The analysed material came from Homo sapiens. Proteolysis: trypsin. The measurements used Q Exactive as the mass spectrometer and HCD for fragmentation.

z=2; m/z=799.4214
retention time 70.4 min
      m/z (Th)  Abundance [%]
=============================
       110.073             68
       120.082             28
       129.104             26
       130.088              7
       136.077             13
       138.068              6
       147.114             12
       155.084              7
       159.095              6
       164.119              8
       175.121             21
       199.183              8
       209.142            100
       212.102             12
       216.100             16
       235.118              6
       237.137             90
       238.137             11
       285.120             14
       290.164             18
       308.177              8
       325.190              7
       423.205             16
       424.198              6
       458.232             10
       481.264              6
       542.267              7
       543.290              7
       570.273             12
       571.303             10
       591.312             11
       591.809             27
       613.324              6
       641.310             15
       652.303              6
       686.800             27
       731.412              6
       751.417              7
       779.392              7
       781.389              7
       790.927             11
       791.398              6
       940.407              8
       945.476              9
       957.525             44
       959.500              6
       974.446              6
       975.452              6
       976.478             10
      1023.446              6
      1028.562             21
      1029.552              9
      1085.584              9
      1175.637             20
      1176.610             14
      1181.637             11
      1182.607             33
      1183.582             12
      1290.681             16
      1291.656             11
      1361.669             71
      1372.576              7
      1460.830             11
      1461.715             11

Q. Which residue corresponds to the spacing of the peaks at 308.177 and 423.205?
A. Between the peaks lies a gap of 115.028, matching aspartate (D), for which the residue mass is 115.027.

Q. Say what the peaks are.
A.
y1 +R: 175.12
y8: 957.53
y9 +A: 1028.56
y10 +F: 1175.64
b2 +HV: 237.14
b3 +A: 308.18
b4 +D: 423.21
b5 +F: 570.27
b6 +A: 641.31
b3-H2O: 290.16
a2: 209.14
H immonium: 110.07
F immonium: 120.08
W immonium: 159.10

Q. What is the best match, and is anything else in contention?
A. HVADFAPEVAWVTR
Assignment confidence: 0.99